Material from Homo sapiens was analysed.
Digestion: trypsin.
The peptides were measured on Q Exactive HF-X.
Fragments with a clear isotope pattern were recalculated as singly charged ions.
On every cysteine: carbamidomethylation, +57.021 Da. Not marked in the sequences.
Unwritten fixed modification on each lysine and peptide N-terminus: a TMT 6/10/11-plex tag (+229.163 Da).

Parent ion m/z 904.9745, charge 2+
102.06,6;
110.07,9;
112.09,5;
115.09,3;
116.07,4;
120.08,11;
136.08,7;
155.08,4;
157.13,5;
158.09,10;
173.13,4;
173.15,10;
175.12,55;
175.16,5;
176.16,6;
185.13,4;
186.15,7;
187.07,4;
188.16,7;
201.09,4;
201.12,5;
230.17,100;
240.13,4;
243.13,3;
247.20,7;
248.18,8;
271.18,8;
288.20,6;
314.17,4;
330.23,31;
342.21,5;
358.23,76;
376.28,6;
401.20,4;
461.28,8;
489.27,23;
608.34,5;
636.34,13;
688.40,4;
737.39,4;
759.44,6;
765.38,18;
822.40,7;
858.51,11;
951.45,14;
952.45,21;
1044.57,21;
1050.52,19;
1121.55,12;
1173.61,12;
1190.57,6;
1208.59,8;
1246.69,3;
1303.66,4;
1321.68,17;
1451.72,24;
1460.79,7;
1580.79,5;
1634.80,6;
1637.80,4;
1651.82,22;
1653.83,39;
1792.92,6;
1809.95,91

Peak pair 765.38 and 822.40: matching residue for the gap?
Difference 57.02, in line with glycine (G) (residue mass 57.02).

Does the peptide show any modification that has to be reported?
Negative.

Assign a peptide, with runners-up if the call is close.
QMFEGEVASLEALR (99%)

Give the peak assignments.
* 102.06 = immonium E
* 112.09 = immonium R-NH3
* 120.08 = immonium F
* 157.13 = internal AL-CO
* 158.09 = y1-NH3+
* 173.13 = internal SL-CO
* 175.12 = y1+
* 185.13 = internal AL
* 187.07 = internal EG
* 201.09 = internal EA
* 201.12 = internal SL
* 230.17 = cleaved tag
* 243.13 = internal LE
* 271.18 = y2-NH3+
* 288.20 = y2+
* 314.17 = internal LEA
* 330.23 = a1+
* 342.21 = y3-NH3+
* 358.23 = b1+
* 401.20 = internal ASLE
* 461.28 = a2+
* 489.27 = b2+
* 608.34 = a3+
* 636.34 = b3+
* 688.40 = y6+
* 737.39 = a4+
* 759.44 = y7+
* 765.38 = b4+
* 822.40 = b5+
* 858.51 = y8+
* 951.45 = b6+
* 1044.57 = y10+
* 1050.52 = b7+
* 1121.55 = b8+
* 1173.61 = y11+
* 1190.57 = b9-H2O+
* 1208.59 = b9+
* 1303.66 = b10-H2O+
* 1451.72 = y13+

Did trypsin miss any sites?
None.

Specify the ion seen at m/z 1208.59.
The ion b9+ accounts for m/z 1208.59: the first 9 residues (QMFEGEVAS), charge 1+.